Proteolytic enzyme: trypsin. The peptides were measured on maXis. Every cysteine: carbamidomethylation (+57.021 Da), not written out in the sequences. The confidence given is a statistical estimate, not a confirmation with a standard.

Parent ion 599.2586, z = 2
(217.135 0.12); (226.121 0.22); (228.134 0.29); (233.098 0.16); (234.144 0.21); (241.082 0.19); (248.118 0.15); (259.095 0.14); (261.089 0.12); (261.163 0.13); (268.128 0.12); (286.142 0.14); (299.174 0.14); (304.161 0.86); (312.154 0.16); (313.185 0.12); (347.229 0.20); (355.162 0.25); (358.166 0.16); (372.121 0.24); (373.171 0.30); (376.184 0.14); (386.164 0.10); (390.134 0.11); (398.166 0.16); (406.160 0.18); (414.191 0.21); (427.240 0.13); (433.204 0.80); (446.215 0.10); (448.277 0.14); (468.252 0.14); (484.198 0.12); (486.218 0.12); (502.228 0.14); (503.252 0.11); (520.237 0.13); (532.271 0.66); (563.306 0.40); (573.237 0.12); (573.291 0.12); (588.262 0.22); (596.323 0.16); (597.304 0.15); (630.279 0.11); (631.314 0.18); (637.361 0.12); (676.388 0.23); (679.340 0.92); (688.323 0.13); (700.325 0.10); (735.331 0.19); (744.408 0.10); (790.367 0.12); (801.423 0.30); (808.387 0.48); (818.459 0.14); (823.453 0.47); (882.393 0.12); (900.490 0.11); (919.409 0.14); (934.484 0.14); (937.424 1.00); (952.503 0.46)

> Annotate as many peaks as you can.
{"304.161": "y2", "433.204": "y3", "532.271": "y4", "679.340": "y5", "808.387": "y6", "937.424": "y7", "261.089": "b2", "390.134": "b3", "790.367": "y6-H2O", "919.409": "y7-H2O", "372.121": "b3-H2O", "233.098": "a2", "376.184": "internal EFV", "406.160": "internal EEF"}

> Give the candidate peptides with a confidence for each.
1. EMEEFVEER, secure, 99%
Probable co-eluting peptide: DKEFLDTISK (2+), giving y2 234.144, y3 347.229, b3 373.171, y4 448.277, b4 520.237, y5 563.306, y6 676.388, y7 823.453, y8 952.503